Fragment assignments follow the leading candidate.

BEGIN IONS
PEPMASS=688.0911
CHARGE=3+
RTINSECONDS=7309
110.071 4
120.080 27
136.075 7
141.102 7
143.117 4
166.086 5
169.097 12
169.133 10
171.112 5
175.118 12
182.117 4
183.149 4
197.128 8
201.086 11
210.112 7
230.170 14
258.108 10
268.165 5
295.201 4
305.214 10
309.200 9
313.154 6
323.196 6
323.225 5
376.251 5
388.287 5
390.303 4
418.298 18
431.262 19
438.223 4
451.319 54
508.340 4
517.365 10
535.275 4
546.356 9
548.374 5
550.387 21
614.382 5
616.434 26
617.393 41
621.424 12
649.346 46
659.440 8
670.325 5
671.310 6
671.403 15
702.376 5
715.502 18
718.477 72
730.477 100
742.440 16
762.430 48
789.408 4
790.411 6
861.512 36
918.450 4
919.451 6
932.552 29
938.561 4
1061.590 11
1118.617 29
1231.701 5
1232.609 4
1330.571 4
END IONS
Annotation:
451.319 → y(1)
550.387 → y(2)
621.424 → y(3)
718.477 → y(4)
418.298 → b(1)
546.356 → b(2)
617.393 → b(3)
730.477 → b(4)
861.512 → b(5)
932.552 → b(6)
1061.590 → b(7)
1118.617 → b(8)
1231.701 → b(9)
390.303 → a(1)
141.102 → internal PA-28
143.117 → internal GL-28
169.097 → internal PA
171.112 → internal GL
201.086 → internal AE
258.108 → internal AEG
268.165 → internal PAV
305.214 → whole tag
Call: [+304.2071]-LQALMAEGLLPAVK[+304.2071] 99%
Modifications: a TMTpro tag on the N-terminus and a TMTpro tag on K14 | Chemical formula: C82[13C]14H166N18[15N]4O24S | Theoretical neutral mass: 2061.2517 Da | Share of listed intensity explained: 55% | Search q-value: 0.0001 | Protein: Nonsense-mediated mRNA decay factor SMG5 (Smg5, Q6ZPY2) | Location: 647-660 | Protein's organism: Mus musculus | Precursor neutral mass: 2061.251 Da
Further peaks fit a co-eluting peptide: [+304.2071]-LVVVISNIESGEVLER, 3+, precursor 687.40. Ions: y(1) 175.118, b(2) 517.365, b(3) 616.434, y(6) 702.376, b(4) 715.502, y(7) 789.408, y(8) 918.450, y(11) 1232.609

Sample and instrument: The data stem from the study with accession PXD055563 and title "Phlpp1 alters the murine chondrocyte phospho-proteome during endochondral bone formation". Species of origin: Mus musculus. The sample: material: chondrocytes; extract: total protein (unenriched); fraction: 10. Proteins were subjected to digestion with trypsin. Recorded on Orbitrap Fusion Lumos.